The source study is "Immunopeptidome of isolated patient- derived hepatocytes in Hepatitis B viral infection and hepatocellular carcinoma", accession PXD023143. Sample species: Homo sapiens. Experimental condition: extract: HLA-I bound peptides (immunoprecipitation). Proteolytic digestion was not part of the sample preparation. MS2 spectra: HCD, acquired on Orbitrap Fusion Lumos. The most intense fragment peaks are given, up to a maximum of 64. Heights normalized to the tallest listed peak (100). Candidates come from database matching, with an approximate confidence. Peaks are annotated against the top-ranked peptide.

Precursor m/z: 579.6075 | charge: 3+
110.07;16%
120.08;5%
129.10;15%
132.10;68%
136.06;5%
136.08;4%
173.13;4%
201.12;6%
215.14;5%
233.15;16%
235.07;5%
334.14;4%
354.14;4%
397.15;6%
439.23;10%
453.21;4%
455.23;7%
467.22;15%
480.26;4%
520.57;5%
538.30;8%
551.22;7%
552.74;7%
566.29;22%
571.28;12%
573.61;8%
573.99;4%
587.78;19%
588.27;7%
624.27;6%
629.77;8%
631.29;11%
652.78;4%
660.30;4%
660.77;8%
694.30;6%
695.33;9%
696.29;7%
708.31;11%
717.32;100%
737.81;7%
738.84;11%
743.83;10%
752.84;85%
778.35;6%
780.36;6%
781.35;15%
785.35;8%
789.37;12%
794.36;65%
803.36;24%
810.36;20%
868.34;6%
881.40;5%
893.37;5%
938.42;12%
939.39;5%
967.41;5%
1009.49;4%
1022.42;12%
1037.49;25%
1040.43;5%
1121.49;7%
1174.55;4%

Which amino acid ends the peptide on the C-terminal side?
Leucine or isoleucine, written L/I.

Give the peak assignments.
  132.10 y1
  233.15 y2
  201.12 b2
  467.22 b4
  566.29 b5
  695.33 b6
  810.36 b7
  881.40 b8
  938.42 b9
  1037.49 b10
  1174.55 b11
  587.78 b11²⁺
  631.29 b12²⁺
  717.32 b14²⁺
  752.84 b15²⁺
  803.36 b16²⁺
  215.14 y2-H2O
  455.23 y10-H2O²⁺
  708.31 b14-H2O²⁺
  743.83 b15-H2O²⁺
  794.36 b16-H2O²⁺
  173.13 a2
  439.23 a4
  538.30 a5
  1009.49 a10
  573.61 precursor-H2O³⁺
  354.14 int. SEH
  397.15 int. HSGD
  453.21 int. SEHV
  110.07 imm(H)

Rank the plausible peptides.
ISEHVEDAGVHSGDATL (0.99)

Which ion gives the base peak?
What appears at m/z 717.32 is b14²⁺, namely the first 14 residues (ISEHVEDAGVHSGD), charge 2+.

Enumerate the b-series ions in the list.
b2, b4, b5, b6, b7, b8, b9, b10, b11, b12, b14, b15 and b16.

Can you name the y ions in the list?
y1 and y2.